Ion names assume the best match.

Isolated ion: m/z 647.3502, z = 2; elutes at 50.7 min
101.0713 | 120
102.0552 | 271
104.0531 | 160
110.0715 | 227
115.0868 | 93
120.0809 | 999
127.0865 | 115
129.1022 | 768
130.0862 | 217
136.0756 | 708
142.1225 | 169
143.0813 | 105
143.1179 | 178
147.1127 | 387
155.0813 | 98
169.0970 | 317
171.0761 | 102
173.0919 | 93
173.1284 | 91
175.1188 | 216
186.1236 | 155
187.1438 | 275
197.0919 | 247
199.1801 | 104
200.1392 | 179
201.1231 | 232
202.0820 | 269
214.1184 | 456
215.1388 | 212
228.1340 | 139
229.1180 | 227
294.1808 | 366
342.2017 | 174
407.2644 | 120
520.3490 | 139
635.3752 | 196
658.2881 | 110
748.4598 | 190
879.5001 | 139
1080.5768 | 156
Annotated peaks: 147.11 y(1) +K, 294.18 y(2) +F, 407.26 y(3) +L, 520.35 y(4) +L, 635.38 y(5) +D, 748.46 y(6) +I, 879.50 y(7) +M, 1080.58 y(9) +SN, 214.12 b(2) +VN, 129.10 y(1)-18, 130.09 y(1)-17, 197.09 b(2)-17, 186.12 a(2), 201.12 ID-28 internal, 202.08 NS internal, 229.12 ID internal, 342.20 IDL internal, 104.05 immonium M, 120.08 immonium F
Top candidate: VNSNMIDLLFK, confident, 99%
PTMs: none
Calculated mass: 1292.6799 Da
Error: +4.6 ppm
Share of listed intensity explained: 59%
Bond coverage: 8 of 10
Observed mass: 1292.686 Da
Order taken from the database: V1-N2, S3-N4

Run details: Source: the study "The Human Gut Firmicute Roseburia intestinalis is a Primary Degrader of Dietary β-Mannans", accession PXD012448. Sample species: Roseburia intestinalis L1-82. Sample conditions: strain: L1-82; genome: PRJNA30005; medium: YCFA with 0.5% glucose; time: mid-exponential phase. The peptides come from proteins digested with trypsin. Which instrument and fragmentation? Q Exactive and HCD.